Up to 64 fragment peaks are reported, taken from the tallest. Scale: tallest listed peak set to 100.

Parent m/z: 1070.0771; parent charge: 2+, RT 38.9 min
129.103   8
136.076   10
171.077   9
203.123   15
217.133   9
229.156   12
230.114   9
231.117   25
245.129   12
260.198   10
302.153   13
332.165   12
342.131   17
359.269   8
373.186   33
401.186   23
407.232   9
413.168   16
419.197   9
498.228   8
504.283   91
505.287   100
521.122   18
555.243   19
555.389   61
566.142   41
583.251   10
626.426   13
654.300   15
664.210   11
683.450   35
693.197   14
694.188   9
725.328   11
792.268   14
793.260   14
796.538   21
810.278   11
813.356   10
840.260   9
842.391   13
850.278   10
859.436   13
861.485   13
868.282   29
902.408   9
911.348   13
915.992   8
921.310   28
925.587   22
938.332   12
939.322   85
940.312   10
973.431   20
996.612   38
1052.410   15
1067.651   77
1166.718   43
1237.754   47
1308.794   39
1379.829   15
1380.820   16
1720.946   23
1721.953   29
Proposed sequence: MVTSPDEAAAVAAEIGAPVVIK [99%]
PTMs: none
Calculated monoisotopic mass: 2138.1293 Da
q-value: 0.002
Protein match: Succinate--CoA ligase [ADP-forming] subunit beta (sucC, A0A1M6BK30)
Protein positions: 24-45
Neutral mass: 2138.140 Da
Order not fixed by the main ion series: M1-V2, P5-E7, P18-V19, I21-K22
Annotated peaks:
129.103   8 y1-18
136.076   10 unknown
171.077   9 unknown
203.123   15 a2
217.133   9 unknown
229.156   12 unknown
230.114   9 unknown
231.117   25 b2
245.129   12 unknown
260.198   10 y2
302.153   13 unknown
332.165   12 b3
342.131   17 int(PDE)
359.269   8 y3
373.186   33 unknown
401.186   23 b4-18
407.232   9 unknown
413.168   16 int(PDEA)
419.197   9 b4
498.228   8 unknown
504.283   91 unknown
505.287   100 unknown
521.122   18 unknown
555.243   19 int(PDEAAA)
555.389   61 y5
566.142   41 unknown
583.251   10 unknown
626.426   13 y6
654.300   15 unknown
664.210   11 unknown
683.450   35 y7
693.197   14 unknown
694.188   9 unknown
725.328   11 unknown
792.268   14 unknown
793.260   14 unknown
796.538   21 y8
810.278   11 unknown
813.356   10 b8-18
840.260   9 unknown
842.391   13 unknown
850.278   10 unknown
859.436   13 unknown
861.485   13 unknown
868.282   29 unknown
902.408   9 unknown
911.348   13 unknown
915.992   8 unknown
921.310   28 unknown
925.587   22 y9
938.332   12 unknown
939.322   85 unknown
940.312   10 unknown
973.431   20 b10
996.612   38 y10
1052.410   15 unknown
1067.651   77 y11
1166.718   43 y12
1237.754   47 y13
1308.794   39 y14
1379.829   15 y15
1380.820   16 y15 13C
1720.946   23 y18
1721.953   29 y18 13C

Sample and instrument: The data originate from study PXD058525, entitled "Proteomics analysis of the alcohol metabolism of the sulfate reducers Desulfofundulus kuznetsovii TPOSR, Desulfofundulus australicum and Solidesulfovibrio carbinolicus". The sample: organism: Desulfofundulus kuznetsovii; strain: TPOSR; material: cells; genotype: wild type; treatment: electron donor: lactate (control); dose: 20 mM; time: mid-exponential phase; setting: 55 °C. Proteolysis was carried out with trypsin. The fragmentation method was HCD, and the measurements were made on Orbitrap Exploris 480.